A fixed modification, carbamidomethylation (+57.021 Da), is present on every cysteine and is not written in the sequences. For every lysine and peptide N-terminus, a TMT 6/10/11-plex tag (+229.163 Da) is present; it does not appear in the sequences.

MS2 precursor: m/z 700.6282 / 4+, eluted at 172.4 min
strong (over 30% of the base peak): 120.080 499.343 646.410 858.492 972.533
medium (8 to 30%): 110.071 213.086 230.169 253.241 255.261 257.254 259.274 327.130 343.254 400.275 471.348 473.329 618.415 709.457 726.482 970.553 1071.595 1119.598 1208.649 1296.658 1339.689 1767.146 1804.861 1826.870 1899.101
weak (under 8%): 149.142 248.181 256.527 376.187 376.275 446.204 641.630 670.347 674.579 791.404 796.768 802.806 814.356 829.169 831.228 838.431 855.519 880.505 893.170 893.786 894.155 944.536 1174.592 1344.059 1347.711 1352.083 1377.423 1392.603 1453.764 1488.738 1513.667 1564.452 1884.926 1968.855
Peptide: IGVFPDNFVELMHTDEPRPK
Match confidence: almost certain, 99%
Runners-up: -
Modified residues: only the fixed ones
Calculated mass: 2798.4831 Da
Precursor error: +0.2 ppm
Intensity explained: 69%
Species: Mytilus galloprovincialis
Order taken from the database: P5-D6, P17-R18
What each peak is: immonium H = 110.071, immonium F = 120.080, internal PD = 213.086, whole tag = 230.169, internal PDN = 327.130, b1 = 343.254, internal FVE = 376.187, y1 = 376.275, b2 = 400.275, a3 = 471.348, y2 = 473.329, b3 = 499.343, a4 = 618.415, b4 = 646.410, y9++ = 670.347, y4-NH3 = 709.457, y4 = 726.482, y11++ = 791.404, y5 = 855.519, b6 = 858.492, a7 = 944.536, y6 = 970.553, b7 = 972.533, y7 = 1071.595, b8 = 1119.598, y8 = 1208.649, y9 = 1339.689, b10 = 1347.711

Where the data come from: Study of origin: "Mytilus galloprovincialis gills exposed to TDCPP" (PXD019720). Taxonomy: Mytilus galloprovincialis. Sample details: run type: fraction series; material: gills; mixed conditions: control, solvent control (acetone) and TDCPP 10 µg/L at 7 and 28 days; extract: high pH reversed-phase peptide fraction; fraction: fraction 6. The enzyme used for digestion was trypsin. The instrument in this experiment was LTQ Orbitrap Elite.